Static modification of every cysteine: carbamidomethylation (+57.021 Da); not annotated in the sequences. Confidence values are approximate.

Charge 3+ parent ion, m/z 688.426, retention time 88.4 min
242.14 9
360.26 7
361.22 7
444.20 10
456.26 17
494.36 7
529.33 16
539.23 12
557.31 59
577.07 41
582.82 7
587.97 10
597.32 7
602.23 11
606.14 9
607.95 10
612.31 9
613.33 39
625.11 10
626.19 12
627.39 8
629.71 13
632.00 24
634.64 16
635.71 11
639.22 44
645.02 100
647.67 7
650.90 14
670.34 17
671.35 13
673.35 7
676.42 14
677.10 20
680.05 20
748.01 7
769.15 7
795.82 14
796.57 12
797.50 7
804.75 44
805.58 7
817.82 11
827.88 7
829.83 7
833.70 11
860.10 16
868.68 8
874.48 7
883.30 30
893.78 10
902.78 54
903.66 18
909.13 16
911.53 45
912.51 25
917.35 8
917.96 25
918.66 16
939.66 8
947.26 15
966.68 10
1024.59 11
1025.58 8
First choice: GIKVERVEIKDVKLPVQL
Probability correct: 99%
Not ruled out: none
Formula: C94H167N25O26 | Monoisotopic mass: 2062.2514 Da | Matched intensity: 42% | Bonds covered: 10 of 17 | Source protein: Stomatin (STOM, P27105) | Position in protein: 186-203 | Species: Homo sapiens | Observed mass: 2062.256 Da | Order taken from the database: G1-I2, R6-I9, K10-D11, V12-K13, P15-V16
Ions assigned: [(242.14, "y2-18"), (577.07, "y10^2 or b10^2"), (602.23, "b16^3"), (632.00, "y16^3"), (634.64, "b11^2"), (645.02, "b17^3"), (748.01, "b13^2"), (769.15, "y13^2"), (796.57, "y7"), (797.50, "y7+i"), (804.75, "b14^2"), (833.70, "y14^2"), (883.30, "y15^2"), (902.78, "b16^2"), (911.53, "y8 or b8"), (947.26, "y16^2"), (966.68, "b17^2"), (1024.59, "b9"), (1025.58, "b9+i")]

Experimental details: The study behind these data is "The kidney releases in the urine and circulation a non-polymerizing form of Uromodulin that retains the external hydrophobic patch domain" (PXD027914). The biological material was derived from Homo sapiens. Sample details: method: Orbitrap Fusion Lumos, chymotrypsin digest, CID. Digestion enzyme: chymotrypsin. Ions fragmented via CID. Fragments were measured at unit resolution, so match them within 0.5 m/z.